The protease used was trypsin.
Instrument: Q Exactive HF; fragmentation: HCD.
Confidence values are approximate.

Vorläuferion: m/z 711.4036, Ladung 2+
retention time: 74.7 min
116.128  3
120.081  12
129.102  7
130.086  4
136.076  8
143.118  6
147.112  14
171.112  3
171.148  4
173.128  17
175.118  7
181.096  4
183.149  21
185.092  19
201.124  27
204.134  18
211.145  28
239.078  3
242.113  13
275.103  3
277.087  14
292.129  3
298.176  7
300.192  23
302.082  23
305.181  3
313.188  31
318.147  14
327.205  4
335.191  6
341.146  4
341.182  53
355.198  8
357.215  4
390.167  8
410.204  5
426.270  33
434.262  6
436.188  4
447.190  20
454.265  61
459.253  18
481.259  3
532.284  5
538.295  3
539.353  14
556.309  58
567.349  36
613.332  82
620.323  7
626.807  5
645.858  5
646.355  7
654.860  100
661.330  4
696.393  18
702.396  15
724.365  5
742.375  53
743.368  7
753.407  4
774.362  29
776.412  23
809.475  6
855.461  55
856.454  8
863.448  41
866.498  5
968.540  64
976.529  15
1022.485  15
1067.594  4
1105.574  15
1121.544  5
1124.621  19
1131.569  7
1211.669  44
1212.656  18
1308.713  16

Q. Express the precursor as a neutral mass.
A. 1420.793 Da, obtained as 2 × (m/z − 1.00728).

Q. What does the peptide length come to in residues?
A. 15 amino acid residues.

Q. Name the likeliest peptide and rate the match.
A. {"IPSGVLLEGPPGTGK": "99%"}

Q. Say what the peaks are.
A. {"147.11": "y1", "204.13": "y2", "305.18": "y3", "459.25": "y5", "556.31": "y6", "613.33": "y7", "742.38": "y8", "855.46": "y9", "968.54": "y10", "1124.62": "y12", "1211.67": "y13", "1308.71": "y14", "654.86": "y14^2+", "211.15": "b2", "298.18": "b3", "355.20": "b4", "454.27": "b5", "567.35": "b6", "809.48": "b8", "866.50": "b9", "129.10": "y1-H2O", "130.09": "y1-NH3", "538.30": "y6-H2O", "724.37": "y8-H2O", "645.86": "y14-H2O^2+", "646.36": "y14-NH3^2+", "183.15": "a2", "327.21": "a4", "426.27": "a5", "539.35": "a6", "702.40": "parent-H2O^2+", "185.09": "PS internal", "242.11": "PSG internal", "341.18": "PSGV internal", "357.22": "SGVL internal", "410.20": "PPGTG internal"}
Likely interfering peptide: AVM[+15.9949]ELSGVADVTSK (2+), giving b2 171.11, b3 318.15, y3 335.19, y4 434.26, b4 447.19, y6 620.32, y8 776.41, y9 863.45, y10 976.53, y11 1105.57